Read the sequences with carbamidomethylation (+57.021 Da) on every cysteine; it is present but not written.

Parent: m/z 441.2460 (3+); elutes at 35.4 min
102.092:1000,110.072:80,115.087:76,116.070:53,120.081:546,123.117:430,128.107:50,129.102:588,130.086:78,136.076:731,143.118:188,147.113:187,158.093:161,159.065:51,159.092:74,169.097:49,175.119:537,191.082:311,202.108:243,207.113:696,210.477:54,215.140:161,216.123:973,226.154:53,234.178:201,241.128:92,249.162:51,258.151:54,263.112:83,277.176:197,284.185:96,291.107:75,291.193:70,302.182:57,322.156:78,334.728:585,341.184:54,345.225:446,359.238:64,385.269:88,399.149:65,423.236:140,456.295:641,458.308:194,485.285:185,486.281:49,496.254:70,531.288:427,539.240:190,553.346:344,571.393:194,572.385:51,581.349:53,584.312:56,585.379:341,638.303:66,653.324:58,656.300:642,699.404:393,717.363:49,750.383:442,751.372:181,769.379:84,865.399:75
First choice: TRPADDLPPALR
Estimated confidence: good, 90%
Close rivals: n/a
Theoretical neutral mass: 1320.7150 Da; Precursor error: +0.9 ppm; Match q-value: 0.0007; Measured neutral mass: 1320.716 Da
Annotation: y1-NH3 = 158.093, y1 = 175.119, b2-NH3 = 241.128, y5²⁺ = 277.176, y3 = 359.238, PADD internal = 399.149, y4 = 456.295, y5 = 553.346, b6 = 656.300, b7-H2O = 751.372, b7 = 769.379

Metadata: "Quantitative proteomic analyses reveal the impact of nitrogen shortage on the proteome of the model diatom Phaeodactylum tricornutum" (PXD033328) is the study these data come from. The sample is from Phaeodactylum tricornutum. The study provides a reference proteome of the model diatom Phaeodactylum tricornutum under nitrogen shortage. Cells were grown for 7 days in triplicate flasks in nitrogen-rich (10N10P) or nitrate-free (00N10P) artificial seawater medium, and proteomes were compared by label-free quantitative proteomics. Recorded for this sample: strain: Pt1 CCMP2561; material: cells; time: 7 days. The digestion used trypsin. The instrument in this experiment was Q Exactive HF; ions were fragmented by HCD.